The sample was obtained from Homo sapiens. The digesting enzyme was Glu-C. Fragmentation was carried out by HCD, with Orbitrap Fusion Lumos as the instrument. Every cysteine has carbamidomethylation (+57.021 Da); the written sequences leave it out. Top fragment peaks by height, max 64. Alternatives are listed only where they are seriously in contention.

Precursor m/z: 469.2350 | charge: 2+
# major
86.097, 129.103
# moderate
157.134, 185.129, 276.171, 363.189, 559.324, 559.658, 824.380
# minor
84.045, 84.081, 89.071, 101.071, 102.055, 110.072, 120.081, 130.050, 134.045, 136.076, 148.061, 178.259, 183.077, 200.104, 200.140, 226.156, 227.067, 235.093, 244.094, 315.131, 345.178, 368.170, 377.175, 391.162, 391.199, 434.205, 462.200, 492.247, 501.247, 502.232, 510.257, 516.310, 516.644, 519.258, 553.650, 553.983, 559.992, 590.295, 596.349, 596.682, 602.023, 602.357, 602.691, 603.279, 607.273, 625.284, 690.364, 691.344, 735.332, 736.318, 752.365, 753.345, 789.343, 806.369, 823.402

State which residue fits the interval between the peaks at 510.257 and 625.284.
Observed difference: 115.027. Matching residue: aspartate (D). Residue mass: 115.027.

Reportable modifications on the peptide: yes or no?
None to report.

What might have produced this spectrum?
IAQDFKTD
P(correct): 0.99

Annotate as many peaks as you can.
86.097 = imm(L/I), 157.134 = a2, 185.129 = b2, 824.380 = y7, 363.189 = y3, 276.171 = int(FK), 736.318 = y6-17, 368.170 = y6-18(2+), 84.081 = imm(K-17), 625.284 = y5, 510.257 = y4, 101.071 = imm(Q), 315.131 = int(AQD), 753.345 = y6, 735.332 = y6-18, 84.045 = imm(Q-17), 235.093 = y2, 200.104 = int(AQ), 120.081 = imm(F), 492.247 = y4-18, 244.094 = int(QD), 391.162 = int(QDF), 462.200 = int(AQDF), 134.045 = y1, 391.199 = int(DFK), 345.178 = y3-18, 806.369 = y7-18, 377.175 = y6(2+), 519.258 = int(QDFK), 607.273 = y5-18

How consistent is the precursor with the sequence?
The m/z calculates to 469.2349, so the error is +0.2 ppm.

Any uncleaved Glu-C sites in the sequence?
Count: 0.

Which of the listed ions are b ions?
b2.

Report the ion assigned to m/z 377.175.
Identity of m/z 377.175: y6(2+) - the last 6 residues (QDFKTD), charge 2+.